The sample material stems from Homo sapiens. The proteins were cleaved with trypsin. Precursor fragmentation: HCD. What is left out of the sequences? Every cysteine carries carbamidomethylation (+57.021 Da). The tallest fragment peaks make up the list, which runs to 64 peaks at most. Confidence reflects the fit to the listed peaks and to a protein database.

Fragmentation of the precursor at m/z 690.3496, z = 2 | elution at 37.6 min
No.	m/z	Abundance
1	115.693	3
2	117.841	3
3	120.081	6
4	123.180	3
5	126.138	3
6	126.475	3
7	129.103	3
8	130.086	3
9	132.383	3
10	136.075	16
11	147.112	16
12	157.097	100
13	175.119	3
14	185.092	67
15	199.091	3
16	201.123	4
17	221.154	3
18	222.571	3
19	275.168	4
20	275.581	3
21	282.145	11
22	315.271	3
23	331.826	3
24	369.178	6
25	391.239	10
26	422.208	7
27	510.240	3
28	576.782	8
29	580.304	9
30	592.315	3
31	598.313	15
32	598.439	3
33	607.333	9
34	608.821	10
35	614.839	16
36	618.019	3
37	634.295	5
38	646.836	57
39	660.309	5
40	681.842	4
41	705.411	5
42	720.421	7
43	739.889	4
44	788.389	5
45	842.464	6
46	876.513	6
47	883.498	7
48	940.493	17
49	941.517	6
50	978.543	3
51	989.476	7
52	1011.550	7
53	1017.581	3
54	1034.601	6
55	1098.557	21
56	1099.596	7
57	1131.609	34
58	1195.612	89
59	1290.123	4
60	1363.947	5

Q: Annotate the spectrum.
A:
136.08  Imm-Y
157.10  a2
175.12  y1
185.09  b2
282.15  b3
369.18  b4
422.21  b5-H2O
598.31  y11++
607.33  y5
614.84  y12-CH4SO++
646.84  y12++
660.31  b7
681.84  precursor-NH3++
720.42  y6
940.49  y8
1098.56  y10
1195.61  y11

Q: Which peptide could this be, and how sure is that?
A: {"SPPSAGYLVM(+15.99)VSR": "99%"}